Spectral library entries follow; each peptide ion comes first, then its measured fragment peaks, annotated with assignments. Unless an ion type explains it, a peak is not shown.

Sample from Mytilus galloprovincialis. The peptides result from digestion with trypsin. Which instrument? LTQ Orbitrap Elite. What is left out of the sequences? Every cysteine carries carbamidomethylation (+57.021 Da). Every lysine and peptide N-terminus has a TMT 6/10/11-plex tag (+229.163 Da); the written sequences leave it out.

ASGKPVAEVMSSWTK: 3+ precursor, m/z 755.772
159.093 12.4% = imm(W)
230.172 100.0% = intact tag
273.214 11.5% = a1
301.209 12.0% = b1
376.279 21.8% = y1
388.241 6.4% = b2
397.210 3.7% = internal PVAE
401.764 4.0% = b4^2
477.326 27.4% = y2
496.278 4.7% = internal PVAEV
535.345 9.1% = b7^2
645.396 12.2% = y3-18
663.406 10.1% = y3
750.438 14.1% = y4
774.524 18.6% = a4
802.523 8.9% = b4
837.471 28.1% = y5
968.515 12.8% = y6
1067.571 8.0% = y7
1069.679 4.0% = b7
1170.722 12.9% = a8
1198.713 48.4% = b8
1297.796 15.1% = b9
1515.867 6.4% = b11
How sure: confident

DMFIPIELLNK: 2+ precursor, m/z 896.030
230.171 54.2% = intact tag
340.187 31.6% = internal PIE
345.197 42.3% = b1
376.276 11.8% = y1
448.244 26.2% = a2
453.272 18.4% = internal IPIE
476.238 74.1% = b2
490.319 15.1% = y2
595.311 50.3% = a3
603.403 8.7% = y3
623.307 100.0% = b3
708.392 15.5% = a4
716.487 7.4% = y4
736.390 22.4% = b4
845.524 12.3% = y5
1055.660 16.0% = y7
How sure: confident

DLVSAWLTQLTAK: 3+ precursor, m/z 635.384
159.092 91.7% = imm(W)
230.172 33.8% = intact tag
345.199 22.4% = b1
376.279 42.0% = y1
447.315 36.2% = y2
458.284 27.6% = b2
548.364 55.7% = y3
557.351 26.5% = b3
626.374 25.9% = b4-18
644.386 63.0% = b4
661.449 19.6% = y4
687.424 25.5% = a5
715.422 100.0% = b5
901.499 23.5% = b6
1014.582 12.1% = b7
How sure: confident